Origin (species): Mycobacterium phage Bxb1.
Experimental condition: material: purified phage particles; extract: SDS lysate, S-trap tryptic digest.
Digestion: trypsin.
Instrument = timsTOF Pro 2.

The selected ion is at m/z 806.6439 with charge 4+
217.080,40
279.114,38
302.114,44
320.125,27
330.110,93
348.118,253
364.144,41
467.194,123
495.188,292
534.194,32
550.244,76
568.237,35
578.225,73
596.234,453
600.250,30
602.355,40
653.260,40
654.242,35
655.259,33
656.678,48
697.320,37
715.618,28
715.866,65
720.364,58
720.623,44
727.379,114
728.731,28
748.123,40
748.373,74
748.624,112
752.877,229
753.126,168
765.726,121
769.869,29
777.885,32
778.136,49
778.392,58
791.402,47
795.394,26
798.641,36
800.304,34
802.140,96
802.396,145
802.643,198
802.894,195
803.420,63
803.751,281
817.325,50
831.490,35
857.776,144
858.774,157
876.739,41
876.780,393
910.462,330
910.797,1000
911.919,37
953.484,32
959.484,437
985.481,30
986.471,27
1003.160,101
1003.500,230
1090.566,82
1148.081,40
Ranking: {"DTMFTGYLDPVQAKDYFAEAEKTSIVQR": "90%"}
Theoretical neutral mass: 3222.5543 Da
Intensity explained: 72%
Backbone bonds with an ion: 11 of 27
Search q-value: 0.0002
Annotated peaks:
b2+	217.080
int MF	279.114
a3+	320.125
b3-H2O+	330.110
b3+	348.118
a4+	467.194
b4+	495.188
a5+	568.237
b5-H2O+	578.225
b5+	596.234
y5+	602.355
b6+	653.260
y19+++	727.379
y20+++	765.726
y27++++	777.885
y27++++ iso1	778.136
y27++++ iso2	778.392
p-H2O++++	802.140
p-NH3++++	802.396
p-NH3++++ iso1	802.643
p-NH3++++ iso2	802.894
y21+++	803.420
y7+	831.490
y22+++	857.776
y23+++	876.780
y24+++	910.462
y24+++ iso1	910.797
y25+++	959.484
y26+++	1003.160
y26+++ iso1	1003.500
y19++	1090.566
y20++	1148.081